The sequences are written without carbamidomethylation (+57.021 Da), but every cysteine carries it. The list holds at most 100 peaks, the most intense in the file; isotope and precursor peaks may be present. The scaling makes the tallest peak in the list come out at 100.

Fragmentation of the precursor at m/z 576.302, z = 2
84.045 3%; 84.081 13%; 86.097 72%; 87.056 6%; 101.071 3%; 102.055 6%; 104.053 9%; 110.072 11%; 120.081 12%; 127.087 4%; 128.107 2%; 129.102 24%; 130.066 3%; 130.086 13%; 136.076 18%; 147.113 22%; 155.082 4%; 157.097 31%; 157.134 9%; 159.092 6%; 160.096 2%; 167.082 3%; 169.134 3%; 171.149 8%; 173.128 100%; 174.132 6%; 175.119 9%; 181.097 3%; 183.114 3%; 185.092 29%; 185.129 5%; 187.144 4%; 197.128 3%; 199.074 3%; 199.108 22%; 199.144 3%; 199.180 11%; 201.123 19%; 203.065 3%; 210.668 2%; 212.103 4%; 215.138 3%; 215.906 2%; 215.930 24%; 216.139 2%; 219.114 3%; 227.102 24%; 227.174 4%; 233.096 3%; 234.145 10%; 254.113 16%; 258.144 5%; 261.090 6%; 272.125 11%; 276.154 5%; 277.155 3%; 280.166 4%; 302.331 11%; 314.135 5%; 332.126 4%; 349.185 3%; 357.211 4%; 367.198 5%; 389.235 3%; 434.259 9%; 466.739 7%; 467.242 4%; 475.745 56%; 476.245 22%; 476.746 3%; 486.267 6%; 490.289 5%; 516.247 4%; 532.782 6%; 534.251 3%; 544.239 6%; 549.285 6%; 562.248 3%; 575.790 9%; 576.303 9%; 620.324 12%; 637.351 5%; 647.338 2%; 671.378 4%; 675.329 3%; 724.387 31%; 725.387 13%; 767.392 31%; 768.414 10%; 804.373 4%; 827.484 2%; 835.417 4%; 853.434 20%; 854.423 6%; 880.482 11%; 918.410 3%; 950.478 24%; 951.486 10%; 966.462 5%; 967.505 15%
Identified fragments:
147.113 → y1+
234.145 → y2+
434.259 → y4+
549.285 → y5+
620.324 → y6+
767.392 → y7+
880.482 → y8+
967.505 → y9+
532.782 → y10++
185.092 → b2+
272.125 → b3+
129.102 → y1-H2O+
130.086 → y1-NH3+
950.478 → y9-NH3+
475.745 → y9-NH3++
167.082 → b2-H2O+
254.113 → b3-H2O+
367.198 → b4-H2O+
157.097 → a2+
576.303 → parent++
84.081 → imm. K-NH3
86.097 → imm. L/I
120.081 → imm. F
476.245 → y9-NH3++ M+1
476.746 → y9-NH3++ M+2
951.486 → y9-NH3+ M+1
Rank 1: SPSIFADSLSK
Assignment confidence: 0.99
Chemical formula: C51H82N12O18; Monoisotopic mass: 1150.5870 Da; Intensity explained: 45%; Bonds covered: 9 of 10; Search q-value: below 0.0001; Protein match: Elongation initiation factor 5C/ EIF4-gamma/eIF5/eIF2b-epsilon initiation factor/C-terminal domain (QR46_1726, A0A132NW34); Organism: Giardia duodenalis; Observed mass: 1150.589 Da

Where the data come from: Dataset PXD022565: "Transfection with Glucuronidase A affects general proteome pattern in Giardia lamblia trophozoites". Biological source: Giardia duodenalis assemblage B. Conditions of this sample: strain: WBC6; material: trophozoites; genotype: wild type (untransfected); medium: modified TYI-S-33. Proteins were subjected to digestion with trypsin. The fragmentation method was HCD, and the measurements were made on Q Exactive HF.